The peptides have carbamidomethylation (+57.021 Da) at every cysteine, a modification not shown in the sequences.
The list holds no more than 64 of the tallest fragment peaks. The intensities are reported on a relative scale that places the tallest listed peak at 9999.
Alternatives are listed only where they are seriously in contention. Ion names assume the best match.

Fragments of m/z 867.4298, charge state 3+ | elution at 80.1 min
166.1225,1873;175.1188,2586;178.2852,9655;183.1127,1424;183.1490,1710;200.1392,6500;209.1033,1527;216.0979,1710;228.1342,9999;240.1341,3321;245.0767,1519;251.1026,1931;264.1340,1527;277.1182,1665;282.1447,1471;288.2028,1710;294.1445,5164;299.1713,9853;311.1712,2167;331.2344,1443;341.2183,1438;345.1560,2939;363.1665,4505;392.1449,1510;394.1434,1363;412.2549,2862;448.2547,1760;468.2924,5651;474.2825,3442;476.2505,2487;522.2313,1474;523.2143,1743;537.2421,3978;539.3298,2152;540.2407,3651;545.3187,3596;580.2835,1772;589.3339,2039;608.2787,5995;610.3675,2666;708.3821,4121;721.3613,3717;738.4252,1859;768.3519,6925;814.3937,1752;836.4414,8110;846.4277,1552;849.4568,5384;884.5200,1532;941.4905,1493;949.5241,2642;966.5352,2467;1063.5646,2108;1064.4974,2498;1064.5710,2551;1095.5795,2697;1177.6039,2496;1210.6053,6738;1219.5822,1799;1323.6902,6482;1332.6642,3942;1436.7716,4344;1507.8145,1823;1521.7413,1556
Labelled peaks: y1 +R 175.1188; y2 +I 288.2028; y3 +W 474.2825; y4 +A 545.3187; y5 +Y 708.3821; y6 +Q 836.4414; y7 +I 949.5241; y8 +N 1063.5646; y9 +N 1177.6039; y12 +QDT 1521.7413; b3 +FTN 363.1665; b4 +I 476.2505; b5 +L 589.3339; b3-H2O 345.1560; a4 448.2547; internal NIL 341.2183; internal DEF 392.1449; y8 13C 1064.5710
Candidate peptides:
* FTNILVDEFQDTNNIQYAWIR (confidence 0.99)
Theoretical neutral mass: 2599.2707 Da | Explained intensity: 25% | Backbone bonds with an ion: 13 of 20 | Protein: DNA helicase II (uvrD, P03018)

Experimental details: Organism: Escherichia coli. The study develops and validates false-discovery-rate estimation for protein-protein interactions identified by crosslinking mass spectrometry in E. coli. In this dataset, complexes affinity-purified from E. coli K12 strains with endogenously SPA-tagged RpoB, NusG or YacL were crosslinked with the photoactivatable crosslinker sulfo-SDA. Crosslinked peptides were separated by size exclusion and acquired per fraction in duplicate injections to map the binding site of YacL on RNA polymerase. Recorded for this sample: run type: fraction series; strain: K12; material: affinity pull-down eluate from cell lysate; genotype: SPA-tagged yacL; treatment: anti-FLAG pull-down, bait YacL; extract: sulfo-SDA crosslinked tryptic peptides, peptide size exclusion fraction; fraction: SEC fraction 08. The proteins were cleaved with trypsin. Data were collected on Orbitrap Fusion Lumos.